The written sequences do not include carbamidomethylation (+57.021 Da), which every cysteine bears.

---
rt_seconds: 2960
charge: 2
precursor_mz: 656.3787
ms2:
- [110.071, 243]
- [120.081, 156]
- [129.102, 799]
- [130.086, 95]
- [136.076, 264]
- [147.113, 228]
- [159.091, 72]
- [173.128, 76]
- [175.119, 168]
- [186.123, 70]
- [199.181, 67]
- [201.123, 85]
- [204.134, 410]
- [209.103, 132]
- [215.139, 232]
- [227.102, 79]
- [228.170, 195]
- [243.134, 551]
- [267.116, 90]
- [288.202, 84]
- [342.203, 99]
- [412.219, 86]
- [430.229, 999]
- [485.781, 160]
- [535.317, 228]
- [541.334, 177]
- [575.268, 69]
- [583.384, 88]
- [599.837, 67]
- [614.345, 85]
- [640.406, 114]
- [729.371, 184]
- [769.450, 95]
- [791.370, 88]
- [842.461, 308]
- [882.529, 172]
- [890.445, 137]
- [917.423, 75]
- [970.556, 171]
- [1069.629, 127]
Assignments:
129.102 → y1-H2O
130.086 → y1-NH3
147.113 → y1
186.123 → y2-H2O
204.134 → y2
215.139 → a2
227.102 → internal-PE
228.170 → internal-VK
243.134 → b2
342.203 → b3
412.219 → y4-H2O
430.229 → y4
485.781 → y9 2+
535.317 → y10 2+
583.384 → b5
599.837 → y11 2+
614.345 → y6
729.371 → y7
769.450 → b7
842.461 → y8
882.529 → b8
970.556 → y9
1069.629 → y10
Suggested sequence: IEVKLDAIPEGK
Est. probability: 99%
Mods: none; Molecular formula: C59H102N14O19; Precursor mass error: -1.3 ppm; Cleavages seen: 10 of 11; Protein's organism: Nasonia vitripennis; Neutral mass: 1310.743 Da

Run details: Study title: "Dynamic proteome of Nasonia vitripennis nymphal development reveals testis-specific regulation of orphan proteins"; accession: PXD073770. The origin of the sample is Nasonia vitripennis. The digest was prepared with trypsin. The experiment used Q Exactive HF as its mass spectrometer.